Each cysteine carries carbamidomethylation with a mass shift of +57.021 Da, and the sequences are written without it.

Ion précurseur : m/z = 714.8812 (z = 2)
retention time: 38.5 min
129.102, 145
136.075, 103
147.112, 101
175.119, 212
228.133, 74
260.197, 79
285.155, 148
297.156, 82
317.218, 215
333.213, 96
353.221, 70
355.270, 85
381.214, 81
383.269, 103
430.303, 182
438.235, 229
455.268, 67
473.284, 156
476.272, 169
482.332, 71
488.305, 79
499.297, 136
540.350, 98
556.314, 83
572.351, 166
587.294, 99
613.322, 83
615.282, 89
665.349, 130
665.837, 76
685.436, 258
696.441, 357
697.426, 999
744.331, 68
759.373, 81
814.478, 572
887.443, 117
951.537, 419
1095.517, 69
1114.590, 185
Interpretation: VSQYHELVVQAR
Posterior probability: 0.99
Modified residues: none
Monoisotopic mass: 1427.7521 Da
Mass error: -3.0 ppm
Explained intensity: 40%
Protein's organism: Homo sapiens
Labelled peaks:
175.119,y1
473.284,y4
572.351,y5
685.436,y6
814.478,y7
951.537,y8
476.272,y8^2
1114.590,y9
665.349,y11^2
744.331,b6
613.322,y10-NH3^2
297.156,b3-H2O
228.133,internal VQ
136.075,Y immonium

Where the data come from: The biological source of the sample is Homo sapiens. The sample: material: retinal pigment epithelium, organelle-enriched fraction; clinical group: no AMD (Minnesota Grading System stage 1). The protease here was trypsin. The spectra were recorded on Orbitrap Fusion Lumos.